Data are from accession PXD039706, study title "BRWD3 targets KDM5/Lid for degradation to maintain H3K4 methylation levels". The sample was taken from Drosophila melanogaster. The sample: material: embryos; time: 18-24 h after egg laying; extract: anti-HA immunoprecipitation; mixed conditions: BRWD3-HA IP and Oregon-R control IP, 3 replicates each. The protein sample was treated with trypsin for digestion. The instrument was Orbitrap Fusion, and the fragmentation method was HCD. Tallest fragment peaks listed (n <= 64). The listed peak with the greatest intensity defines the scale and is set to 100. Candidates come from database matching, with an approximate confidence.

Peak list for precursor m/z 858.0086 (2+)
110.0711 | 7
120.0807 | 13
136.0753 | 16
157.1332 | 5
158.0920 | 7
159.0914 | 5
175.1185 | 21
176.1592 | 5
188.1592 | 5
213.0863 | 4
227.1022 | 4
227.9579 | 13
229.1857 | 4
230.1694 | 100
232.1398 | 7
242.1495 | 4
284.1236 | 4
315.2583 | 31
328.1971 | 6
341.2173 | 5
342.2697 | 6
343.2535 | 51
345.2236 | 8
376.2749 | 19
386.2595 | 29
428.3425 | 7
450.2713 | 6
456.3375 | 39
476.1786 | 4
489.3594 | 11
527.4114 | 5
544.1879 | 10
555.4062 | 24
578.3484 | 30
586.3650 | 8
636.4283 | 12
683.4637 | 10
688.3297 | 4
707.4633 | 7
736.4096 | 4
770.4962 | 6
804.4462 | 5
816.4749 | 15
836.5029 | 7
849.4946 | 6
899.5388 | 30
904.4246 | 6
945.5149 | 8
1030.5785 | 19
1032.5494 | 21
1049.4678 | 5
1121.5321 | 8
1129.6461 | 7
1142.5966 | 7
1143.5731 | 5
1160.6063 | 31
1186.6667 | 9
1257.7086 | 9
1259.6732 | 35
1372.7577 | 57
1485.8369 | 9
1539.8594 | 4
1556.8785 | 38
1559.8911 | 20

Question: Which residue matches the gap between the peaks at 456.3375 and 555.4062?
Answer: It works out to 99.0687, which fits valine (V) (residue mass 99.0684).

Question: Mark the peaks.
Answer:
175.1185 y1 +R
232.1398 y2 +G
345.2236 y3 +I
586.3650 y6 +GAI
816.4749 y8 +MV
945.5149 y9 +E
1032.5494 y10 +S
1160.6063 y11 +Q
1259.6732 y12 +V
1372.7577 y13 +L
343.2535 b1 +(+229.16)-I
456.3375 b2 +L
555.4062 b3 +V
683.4637 b4 +Q
770.4962 b5 +S
899.5388 b6 +E
1030.5785 b7 +M
1129.6461 b8 +V
1186.6667 b9 +G
1257.7086 b10 +A
158.0920 y1-NH3
328.1971 y3-NH3
1142.5966 y11-H2O
1143.5731 y11-NH3
315.2583 a1
428.3425 a2
527.4114 a3
849.4946 precursor-NH3++
242.1495 int(GAI)
341.2173 int(LVQ)
476.1786 int(QSEM)
230.1694 cleaved tag

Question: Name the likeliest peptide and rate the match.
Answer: (+229.16)-ILVQSEMVGAIIGR [confident, 99%]

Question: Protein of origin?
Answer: IGF-II mRNA-binding protein, isoform L (Imp, M9NF14), residues 147 to 160.